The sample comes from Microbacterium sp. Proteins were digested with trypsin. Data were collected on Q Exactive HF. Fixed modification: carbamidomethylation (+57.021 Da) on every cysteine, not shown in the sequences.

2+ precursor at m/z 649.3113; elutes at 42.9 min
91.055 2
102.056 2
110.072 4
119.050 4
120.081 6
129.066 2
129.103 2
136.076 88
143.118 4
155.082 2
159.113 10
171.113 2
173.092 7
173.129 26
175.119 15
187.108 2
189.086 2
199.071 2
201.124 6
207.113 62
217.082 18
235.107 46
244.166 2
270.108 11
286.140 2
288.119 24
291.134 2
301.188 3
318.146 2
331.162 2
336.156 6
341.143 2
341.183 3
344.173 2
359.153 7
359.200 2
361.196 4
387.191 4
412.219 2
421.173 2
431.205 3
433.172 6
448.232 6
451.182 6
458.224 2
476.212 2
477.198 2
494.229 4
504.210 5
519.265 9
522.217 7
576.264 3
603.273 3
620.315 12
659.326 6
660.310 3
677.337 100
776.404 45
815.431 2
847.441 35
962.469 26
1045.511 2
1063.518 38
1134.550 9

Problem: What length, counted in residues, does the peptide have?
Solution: 12 residues long.

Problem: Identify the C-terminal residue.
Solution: R (arginine).

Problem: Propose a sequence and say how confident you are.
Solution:
* YATDAVGTASWR (prob. 0.99)

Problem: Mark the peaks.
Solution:
imm. Y: 136.076
internal AV-CO: 143.118
internal AT-H2O: 155.082
internal AV: 171.113
internal AT: 173.092
y1: 175.119
internal TD-CO: 189.086
internal TD-H2O: 199.071
a2: 207.113
internal TD: 217.082
b2: 235.107
internal ATD-H2O: 270.108
internal DAV: 286.140
internal ATD: 288.119
b3-H2O: 318.146
b3: 336.156
y2-NH3: 344.173
internal ATDA: 359.153
y2: 361.196
y3-NH3: 431.205
b4-H2O: 433.172
y3: 448.232
b4: 451.182
b5-H2O: 504.210
y4: 519.265
b5: 522.217
b6-H2O: 603.273
y5: 620.315
y6-H2O: 659.326
y6: 677.337
y7: 776.404
y8: 847.441
y9: 962.469
y10-H2O: 1045.511
y10: 1063.518
y11: 1134.550

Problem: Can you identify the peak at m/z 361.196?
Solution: At m/z 361.196: y2, corresponding to the last 2 residues (WR), charge 1+.

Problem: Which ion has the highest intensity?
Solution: The identity of the m/z 677.337 peak is y6: the last 6 residues (GTASWR), charge 1+.

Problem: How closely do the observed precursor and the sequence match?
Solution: Theoretical m/z 649.3122; mass error -1.4 ppm.

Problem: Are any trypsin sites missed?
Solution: Missed sites: 0.